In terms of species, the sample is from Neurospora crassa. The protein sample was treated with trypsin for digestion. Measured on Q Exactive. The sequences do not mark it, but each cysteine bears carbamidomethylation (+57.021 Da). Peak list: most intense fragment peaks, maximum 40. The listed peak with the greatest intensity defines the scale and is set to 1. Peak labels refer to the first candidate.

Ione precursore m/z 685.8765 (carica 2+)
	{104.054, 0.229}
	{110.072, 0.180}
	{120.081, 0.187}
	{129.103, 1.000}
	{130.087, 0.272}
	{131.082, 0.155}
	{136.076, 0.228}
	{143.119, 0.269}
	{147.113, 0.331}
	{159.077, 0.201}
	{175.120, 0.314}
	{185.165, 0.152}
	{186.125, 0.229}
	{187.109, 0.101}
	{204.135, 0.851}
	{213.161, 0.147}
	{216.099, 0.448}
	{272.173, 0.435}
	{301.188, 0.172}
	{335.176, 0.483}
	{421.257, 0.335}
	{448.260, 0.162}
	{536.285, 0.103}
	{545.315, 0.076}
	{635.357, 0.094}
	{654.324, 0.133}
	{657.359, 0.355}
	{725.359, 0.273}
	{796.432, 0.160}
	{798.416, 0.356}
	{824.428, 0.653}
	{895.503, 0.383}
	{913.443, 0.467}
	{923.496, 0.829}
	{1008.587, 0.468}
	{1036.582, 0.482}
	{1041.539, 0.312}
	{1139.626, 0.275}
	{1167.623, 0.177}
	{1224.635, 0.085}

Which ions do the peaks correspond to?
147.113: y1; 204.135: y2; 335.176: y3; 448.260: y4; 654.324: b6; 725.359: b7; 824.428: b8; 923.496: b9; 1036.582: b10; 1167.623: b11; 1224.635: b12; 129.103: y1-H2O; 130.087: y1-NH3; 186.125: y2-H2O; 187.109: y2-NH3; 796.432: a8; 895.503: a9; 1008.587: a10; 1139.626: a11; 185.165: int(VL-CO); 213.161: int(VL); 104.054: imm. M

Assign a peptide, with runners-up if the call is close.
(pyro)-QSLRGEAVVLMGK (confidence 99%)

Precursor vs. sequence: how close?
-0.2 ppm, based on a calculated m/z of 685.8767.